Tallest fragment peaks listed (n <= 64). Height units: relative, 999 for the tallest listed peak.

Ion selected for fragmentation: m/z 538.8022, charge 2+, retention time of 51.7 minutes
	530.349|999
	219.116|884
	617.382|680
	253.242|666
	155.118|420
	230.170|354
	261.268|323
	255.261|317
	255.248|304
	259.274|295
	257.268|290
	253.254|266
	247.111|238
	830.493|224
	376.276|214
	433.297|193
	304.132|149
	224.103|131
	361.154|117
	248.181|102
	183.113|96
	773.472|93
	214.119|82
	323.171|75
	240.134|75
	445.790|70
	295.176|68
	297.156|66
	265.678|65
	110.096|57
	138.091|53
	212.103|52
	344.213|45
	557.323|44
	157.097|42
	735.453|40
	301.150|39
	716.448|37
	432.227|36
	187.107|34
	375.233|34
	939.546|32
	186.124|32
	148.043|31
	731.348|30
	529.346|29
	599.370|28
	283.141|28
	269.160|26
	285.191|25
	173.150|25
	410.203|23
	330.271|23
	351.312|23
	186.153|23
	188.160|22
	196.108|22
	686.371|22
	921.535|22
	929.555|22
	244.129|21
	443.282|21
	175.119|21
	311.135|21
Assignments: {"int(VG)": 157.097, "b2-CH4SO": 183.113, "int(VS)": 187.107, "int(VGG)": 214.119, "a2": 219.116, "cleaved tag": 230.170, "b3-CH4SO": 240.134, "int(GVS)": 244.129, "b2": 247.111, "b4-CH4SO": 297.156, "int(GGVS)": 301.150, "b3": 304.132, "b4": 361.154, "y1": 376.276, "y2": 433.297, "y3": 530.349, "y4-H2O": 599.370, "y4": 617.382, "y5": 716.448, "y6": 773.472, "y7": 830.493, "y8": 929.555}
Assignment: M[+15.9949]VGGVSPGK[+229.1629]
Assignment confidence: 99%
Modifications: oxidation on M1 and a TMT 6/10/11-plex tag on K9
Molecular formula: C43[13C]4H82N11[15N]O14S
Mass error: -0.0 ppm
Cleavages seen: 8 of 8
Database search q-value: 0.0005
Source protein: Succinate--CoA ligase [ADP/GDP-forming] subunit alpha, mitochondrial (MGAL_10B010943, A0A8B6FPV0)
Neutral mass: 1075.590 Da
Residues the ladder does not order: none

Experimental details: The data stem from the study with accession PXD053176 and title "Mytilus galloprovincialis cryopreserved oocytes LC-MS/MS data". The sample was prepared from Mytilus galloprovincialis. Sample details: material: oocytes; multiplexed conditions: seawater control, DMSO 1.5 M, ethylene glycol 1.5 M, each cryoprotectant with flash freezing or monitored slow freezing; fraction: 4. Enzyme used for proteolysis: trypsin. What were the spectra measured on? LTQ Orbitrap Elite.